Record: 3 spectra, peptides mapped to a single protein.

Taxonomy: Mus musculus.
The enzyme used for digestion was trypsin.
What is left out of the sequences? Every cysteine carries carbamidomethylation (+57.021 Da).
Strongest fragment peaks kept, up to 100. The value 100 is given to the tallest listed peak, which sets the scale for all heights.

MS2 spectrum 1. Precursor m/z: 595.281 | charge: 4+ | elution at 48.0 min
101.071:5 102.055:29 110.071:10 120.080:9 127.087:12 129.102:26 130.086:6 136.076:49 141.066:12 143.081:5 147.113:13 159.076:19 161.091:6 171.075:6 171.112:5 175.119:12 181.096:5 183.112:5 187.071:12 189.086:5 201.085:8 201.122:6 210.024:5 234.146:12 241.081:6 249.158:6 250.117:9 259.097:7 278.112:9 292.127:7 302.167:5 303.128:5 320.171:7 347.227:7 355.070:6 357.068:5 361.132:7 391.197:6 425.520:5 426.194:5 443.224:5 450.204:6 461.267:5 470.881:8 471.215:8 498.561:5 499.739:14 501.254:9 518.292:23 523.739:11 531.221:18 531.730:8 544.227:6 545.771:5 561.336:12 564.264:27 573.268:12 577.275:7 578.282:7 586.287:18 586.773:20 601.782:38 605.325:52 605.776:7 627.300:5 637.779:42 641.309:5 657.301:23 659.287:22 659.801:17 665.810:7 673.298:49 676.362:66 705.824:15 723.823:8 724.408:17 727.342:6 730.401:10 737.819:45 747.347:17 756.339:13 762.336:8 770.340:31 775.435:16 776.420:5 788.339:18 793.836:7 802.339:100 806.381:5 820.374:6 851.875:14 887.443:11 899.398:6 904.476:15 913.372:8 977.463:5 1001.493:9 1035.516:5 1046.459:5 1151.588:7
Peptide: RQAQQDRDEM(ox)AEEVASGNLSK
Certainty: 99%
Ion assignments:
m/z 802.339: b13++
m/z 676.362: y7+
m/z 605.325: y6+
m/z 673.298: b11++
m/z 737.819: b12++
m/z 637.779: b10++
m/z 102.055: E immonium
m/z 564.264: b9++
m/z 129.102: y1-H2O+
m/z 518.292: y5+
m/z 775.435: y8+
m/z 904.476: y9+
m/z 851.875: b14++
m/z 499.739: b8++
m/z 147.113: y1+
m/z 234.146: y2+
m/z 887.443: y9-NH3+
m/z 347.227: y3+
m/z 793.836: b13-NH3++
m/z 727.342: b6+
m/z 130.086: y1-NH3+
m/z 425.520: b10+++
m/z 101.071: Q immonium
m/z 461.267: y4+

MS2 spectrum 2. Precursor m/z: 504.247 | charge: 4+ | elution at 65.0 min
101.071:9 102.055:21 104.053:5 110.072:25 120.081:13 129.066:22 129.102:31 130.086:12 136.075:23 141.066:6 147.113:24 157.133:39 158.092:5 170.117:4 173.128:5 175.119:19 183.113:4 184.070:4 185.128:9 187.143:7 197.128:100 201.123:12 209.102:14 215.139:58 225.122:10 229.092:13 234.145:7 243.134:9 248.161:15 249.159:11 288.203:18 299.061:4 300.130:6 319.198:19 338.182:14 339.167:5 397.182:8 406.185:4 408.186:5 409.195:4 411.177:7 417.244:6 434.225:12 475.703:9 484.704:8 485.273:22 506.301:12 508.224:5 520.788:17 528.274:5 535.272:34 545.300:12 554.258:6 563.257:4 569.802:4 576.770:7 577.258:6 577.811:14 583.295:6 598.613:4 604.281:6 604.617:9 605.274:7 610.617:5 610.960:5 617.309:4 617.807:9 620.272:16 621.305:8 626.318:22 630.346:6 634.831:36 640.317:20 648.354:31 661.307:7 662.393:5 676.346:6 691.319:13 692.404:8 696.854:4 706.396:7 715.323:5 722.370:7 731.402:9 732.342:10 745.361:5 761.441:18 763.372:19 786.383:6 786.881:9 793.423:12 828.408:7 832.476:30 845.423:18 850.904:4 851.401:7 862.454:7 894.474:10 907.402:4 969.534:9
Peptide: ALEEESRAHEVSMQELR
Certainty: 99%
Ion assignments:
m/z 157.133: a2+
m/z 110.072: H immonium
m/z 102.055: E immonium
m/z 175.119: y1+
m/z 763.372: y6+
m/z 845.423: y7-NH3+
m/z 288.203: y2+
m/z 545.300: y4+
m/z 185.128: b2+
m/z 786.881: y13++ isotope
m/z 101.071: Q immonium
m/z 661.307: b12-NH3++
m/z 862.454: y7+
m/z 851.401: y14++ isotope
m/z 576.770: b10++
m/z 417.244: y3+
m/z 676.346: y5+
m/z 786.383: y13++
m/z 745.361: y6-H2O+
m/z 158.092: y1-NH3+
m/z 610.617: y15+++
m/z 104.053: M immonium
m/z 528.274: y4-NH3+
m/z 850.904: y14++

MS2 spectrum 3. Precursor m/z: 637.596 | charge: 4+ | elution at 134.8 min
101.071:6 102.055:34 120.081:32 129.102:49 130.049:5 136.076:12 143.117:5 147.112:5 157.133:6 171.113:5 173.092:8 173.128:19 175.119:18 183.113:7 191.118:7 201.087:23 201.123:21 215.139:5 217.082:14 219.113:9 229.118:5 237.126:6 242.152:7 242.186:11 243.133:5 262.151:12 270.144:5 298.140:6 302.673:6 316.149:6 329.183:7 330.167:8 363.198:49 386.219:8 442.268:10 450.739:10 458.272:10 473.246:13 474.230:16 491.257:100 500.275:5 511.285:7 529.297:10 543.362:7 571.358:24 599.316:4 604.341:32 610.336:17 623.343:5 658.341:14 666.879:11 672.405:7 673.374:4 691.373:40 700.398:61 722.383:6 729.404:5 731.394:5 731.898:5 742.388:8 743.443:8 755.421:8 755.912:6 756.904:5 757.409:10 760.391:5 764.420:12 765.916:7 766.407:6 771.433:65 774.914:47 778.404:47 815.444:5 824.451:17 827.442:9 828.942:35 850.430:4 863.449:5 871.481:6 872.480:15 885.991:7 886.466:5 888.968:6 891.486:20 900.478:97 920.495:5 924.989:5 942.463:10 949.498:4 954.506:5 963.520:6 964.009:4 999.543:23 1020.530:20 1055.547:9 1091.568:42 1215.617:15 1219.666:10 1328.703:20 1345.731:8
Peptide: TRLSLEAEVSELKAELSSLQTSR
Certainty: 99%
Ion assignments:
m/z 491.257: y4+
m/z 900.478: b8+
m/z 771.433: b7+
m/z 700.398: b6+
m/z 363.198: y3+
m/z 774.914: y14++
m/z 778.404: y7+
m/z 1091.568: y10+
m/z 691.373: y6+
m/z 828.942: b15++
m/z 102.055: E immonium
m/z 604.341: y5+
m/z 571.358: b5+
m/z 201.087: EA internal
m/z 999.543: b9+
m/z 201.123: LS internal
m/z 1020.530: y9+
m/z 1328.703: b12+
m/z 891.486: y8+
m/z 173.128: LS-CO internal
m/z 175.119: y1+
m/z 610.336: y11++
m/z 824.451: y15++
m/z 474.230: y4-NH3+
m/z 1215.617: b11+
m/z 872.480: a8+
m/z 217.082: SE internal
m/z 473.246: y4-H2O+
m/z 262.151: y2+
m/z 764.420: b14++
m/z 666.879: y12++
m/z 242.186: LK internal
m/z 450.739: b8++
m/z 458.272: b4+
m/z 1219.666: y11+
m/z 442.268: ELKA internal
m/z 330.167: SLE internal
m/z 755.421: b14-H2O++
m/z 173.092: EA-CO internal
m/z 743.443: a7+
m/z 386.219: b7++
m/z 765.916: y14-H2O++
m/z 672.405: a6+
m/z 242.152: LQ internal
m/z 183.113: LS-H2O internal
m/z 329.183: KAE internal
m/z 543.362: a5+
m/z 237.126: y4-H2O++
m/z 298.140: EVS-H2O internal
m/z 888.968: y16++
m/z 755.912: b14-NH3++
m/z 963.520: b18-H2O++
m/z 316.149: EVS internal
m/z 766.407: y14-NH3++
m/z 101.071: Q immonium
m/z 302.673: y5++
m/z 229.118: EV internal
m/z 243.133: LE internal
m/z 920.495: b17-NH3++
m/z 731.898: y13++ isotope
m/z 500.275: b9++
m/z 815.444: y15-H2O++
m/z 760.391: y7-H2O+
m/z 731.394: y13++
m/z 215.139: LE-CO internal
m/z 964.009: b18-NH3++

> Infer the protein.
Myosin-14 (Myh14, Q6URW6).